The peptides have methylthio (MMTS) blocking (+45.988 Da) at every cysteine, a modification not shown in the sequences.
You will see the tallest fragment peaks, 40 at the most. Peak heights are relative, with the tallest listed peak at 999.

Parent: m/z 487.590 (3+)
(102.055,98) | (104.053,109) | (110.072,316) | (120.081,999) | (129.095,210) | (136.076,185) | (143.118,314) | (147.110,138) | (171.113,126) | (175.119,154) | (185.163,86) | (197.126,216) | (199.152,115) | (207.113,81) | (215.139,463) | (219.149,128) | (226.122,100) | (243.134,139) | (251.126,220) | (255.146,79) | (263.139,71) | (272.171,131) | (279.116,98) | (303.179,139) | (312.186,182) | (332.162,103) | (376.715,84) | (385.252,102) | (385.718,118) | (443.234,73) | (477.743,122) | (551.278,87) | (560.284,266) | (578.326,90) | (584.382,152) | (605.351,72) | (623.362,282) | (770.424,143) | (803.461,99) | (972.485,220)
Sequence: ELVFSDFHTLPR 99%
Formula: C68H101N17O19
Theoretical neutral mass: 1459.7460 Da
Explained intensity: 62%
Bonds covered: 9 of 11
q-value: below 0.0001
Order not shown by the fragments: E1-L2, H8-T9
Peak labels:
102.055  a1
110.072  immonium H
120.081  immonium F
175.119  y1
215.139  a2
243.134  b2
255.146  y2-NH3
272.171  y2
303.179  y5-H2O 2+
312.186  y5 2+
376.715  y6-H2O 2+
385.252  y3
385.718  y6 2+
443.234  y7 2+
477.743  y8-H2O 2+
551.278  y9-H2O 2+
560.284  y9 2+
605.351  y5-H2O
623.362  y5
770.424  y6
972.485  y8

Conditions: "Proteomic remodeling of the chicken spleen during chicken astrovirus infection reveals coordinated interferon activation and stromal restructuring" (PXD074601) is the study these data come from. The sample derives from Gallus gallus. Sample conditions: strain: specific-pathogen-free White Leghorn; material: spleen; time: 4 days post-infection. The peptides result from digestion with trypsin. Mass spectrometer used: Q Exactive.